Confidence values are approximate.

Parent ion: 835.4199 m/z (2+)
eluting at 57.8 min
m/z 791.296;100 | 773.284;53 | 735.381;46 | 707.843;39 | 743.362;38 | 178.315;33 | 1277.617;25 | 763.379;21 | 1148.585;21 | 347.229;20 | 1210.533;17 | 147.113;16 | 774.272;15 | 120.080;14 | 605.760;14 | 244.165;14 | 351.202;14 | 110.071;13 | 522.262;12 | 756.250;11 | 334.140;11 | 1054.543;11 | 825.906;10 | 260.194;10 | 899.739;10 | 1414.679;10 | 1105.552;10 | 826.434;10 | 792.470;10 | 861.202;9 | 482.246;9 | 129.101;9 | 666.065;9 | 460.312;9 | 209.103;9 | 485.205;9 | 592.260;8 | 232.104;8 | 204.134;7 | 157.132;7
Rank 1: AIAHEC[Nethylmaleimide]QANFISIK
Confidence: 0.99
Mods: N-ethylmaleimide on C6; Error: -2.5 ppm; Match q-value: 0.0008; Measured neutral mass: 1668.825 Da; Order not fixed by the main ion series: A1-I2, C6-Q7, A8-F10
Peak annotations: immonium H at 110.071, immonium F at 120.080, y1-H2O at 129.101, y1 at 147.113, a2 at 157.132, y2 at 260.194, y3 at 347.229, y4 at 460.312, b5 at 522.262, b10++ at 605.760, y11++ at 707.843, y12++ at 743.362, y7 at 792.470, y9 at 1148.585, b10 at 1210.533, y10 at 1277.617, y11 at 1414.679

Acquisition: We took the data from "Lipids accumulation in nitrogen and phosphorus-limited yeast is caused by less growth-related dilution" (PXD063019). Species listed for the study: Yarrowia lipolytica and Rhodotorula toruloides. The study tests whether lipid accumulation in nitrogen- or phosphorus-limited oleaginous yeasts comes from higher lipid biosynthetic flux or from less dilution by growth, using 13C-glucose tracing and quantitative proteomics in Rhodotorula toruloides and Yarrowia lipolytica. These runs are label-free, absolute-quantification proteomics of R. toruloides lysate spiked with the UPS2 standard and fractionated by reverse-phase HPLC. Experimental condition: strain: IFO0880; material: cells; method: label-free data-dependent acquisition, Orbitrap Fusion Lumos. The protease used was trypsin. Spectra were acquired by HCD fragmentation.